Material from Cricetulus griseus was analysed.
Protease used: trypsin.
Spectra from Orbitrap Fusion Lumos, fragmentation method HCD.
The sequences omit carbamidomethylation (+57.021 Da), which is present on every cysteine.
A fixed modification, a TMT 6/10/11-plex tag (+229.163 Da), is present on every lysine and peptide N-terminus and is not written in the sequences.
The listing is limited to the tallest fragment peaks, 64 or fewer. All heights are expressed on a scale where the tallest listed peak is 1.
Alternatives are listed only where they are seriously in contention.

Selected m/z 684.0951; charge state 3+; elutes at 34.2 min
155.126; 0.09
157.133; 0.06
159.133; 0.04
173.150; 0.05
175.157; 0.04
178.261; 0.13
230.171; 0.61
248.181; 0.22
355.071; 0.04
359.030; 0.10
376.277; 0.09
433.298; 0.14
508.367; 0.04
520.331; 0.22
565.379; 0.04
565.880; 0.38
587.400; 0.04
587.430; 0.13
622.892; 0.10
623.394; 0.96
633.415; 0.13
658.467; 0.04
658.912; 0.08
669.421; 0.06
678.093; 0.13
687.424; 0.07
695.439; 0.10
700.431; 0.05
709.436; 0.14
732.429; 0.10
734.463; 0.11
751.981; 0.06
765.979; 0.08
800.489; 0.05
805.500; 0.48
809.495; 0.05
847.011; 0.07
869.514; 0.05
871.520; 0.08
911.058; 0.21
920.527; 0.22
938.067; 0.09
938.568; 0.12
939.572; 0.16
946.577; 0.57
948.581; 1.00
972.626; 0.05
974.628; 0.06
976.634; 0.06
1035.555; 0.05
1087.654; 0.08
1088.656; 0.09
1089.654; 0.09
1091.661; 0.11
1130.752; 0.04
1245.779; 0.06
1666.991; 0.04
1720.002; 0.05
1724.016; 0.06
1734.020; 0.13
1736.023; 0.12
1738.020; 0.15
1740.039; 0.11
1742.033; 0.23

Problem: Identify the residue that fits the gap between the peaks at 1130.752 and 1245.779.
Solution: For a gap of 115.027, the match is aspartate (D), with residue mass 115.027.

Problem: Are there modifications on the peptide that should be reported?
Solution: None.

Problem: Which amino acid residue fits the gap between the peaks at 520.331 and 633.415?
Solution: Difference 113.084, in line with leucine or isoleucine (L/I) (residue mass 113.084).

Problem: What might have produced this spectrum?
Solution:
1) KAKDDATLSGK (prob. 99%)

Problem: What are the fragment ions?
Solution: {"623.394": "b5(2+)", "230.171": "whole tag", "805.500": "y6", "565.880": "b4(2+)", "920.527": "y7", "520.331": "y3", "709.436": "b7(2+)", "433.298": "y2", "633.415": "y4", "678.093": "p-H2O(3+)", "587.430": "b1", "734.463": "y5", "732.429": "y10(2+)", "376.277": "y1", "658.912": "b6(2+)", "765.979": "b8(2+)", "1245.779": "b5", "700.431": "b7-H2O(2+)", "1035.555": "y8", "809.495": "b9(2+)", "800.489": "b9-H2O(2+)", "658.467": "b2", "1130.752": "b4", "508.367": "b3(2+)"}